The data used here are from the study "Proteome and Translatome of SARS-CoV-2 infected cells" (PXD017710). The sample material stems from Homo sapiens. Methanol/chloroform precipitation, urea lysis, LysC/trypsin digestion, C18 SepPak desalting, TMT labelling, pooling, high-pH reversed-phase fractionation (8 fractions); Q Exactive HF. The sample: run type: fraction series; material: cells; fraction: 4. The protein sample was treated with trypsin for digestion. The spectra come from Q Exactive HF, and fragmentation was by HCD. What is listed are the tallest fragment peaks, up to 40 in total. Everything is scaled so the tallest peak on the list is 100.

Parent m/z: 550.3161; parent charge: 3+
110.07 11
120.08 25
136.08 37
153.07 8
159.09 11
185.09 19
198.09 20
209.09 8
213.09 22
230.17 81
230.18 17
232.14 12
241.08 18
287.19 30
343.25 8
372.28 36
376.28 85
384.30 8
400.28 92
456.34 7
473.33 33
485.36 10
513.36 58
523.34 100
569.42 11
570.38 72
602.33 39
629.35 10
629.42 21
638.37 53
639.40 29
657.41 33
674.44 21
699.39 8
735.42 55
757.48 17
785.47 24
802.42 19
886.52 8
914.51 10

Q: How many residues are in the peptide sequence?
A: Number of residues: 11.

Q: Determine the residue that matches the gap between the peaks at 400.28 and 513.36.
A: The peaks are 113.08 apart, matching leucine or isoleucine (L/I) with residue mass 113.08.

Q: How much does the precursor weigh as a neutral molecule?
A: 1647.926 Da, which is the difference m/z − 1.00728 multiplied by 3.

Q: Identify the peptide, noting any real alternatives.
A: (+229.16)-GILGSQEPDFK(+229.16) - almost certain

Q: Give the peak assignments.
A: 376.28 -> y1 +K(+229.16), 523.34 -> y2 +F, 638.37 -> y3 +D, 735.42 -> y4 +P, 287.19 -> b1 +(+229.16)-G, 400.28 -> b2 +I, 513.36 -> b3 +L, 570.38 -> b4 +G, 657.41 -> b5 +S, 785.47 -> b6 +Q, 914.51 -> b7 +E, 639.40 -> b5-H2O, 372.28 -> a2, 485.36 -> a3, 629.42 -> a5, 757.48 -> a6, 886.52 -> a7, 185.09 -> int(PD-CO), 213.09 -> int(PD), 120.08 -> imm. F, 230.17 -> cleaved tag

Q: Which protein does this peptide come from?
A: Amino acid transporter heavy chain SLC3A1 (SLC3A1, Q07837), residues 50 to 60.

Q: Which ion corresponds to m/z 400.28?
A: Peak at m/z 400.28, assigned b2: the first 2 residues (GI), charge 1+.

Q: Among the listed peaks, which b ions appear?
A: b1, b2, b3, b4, b5, b6 and b7.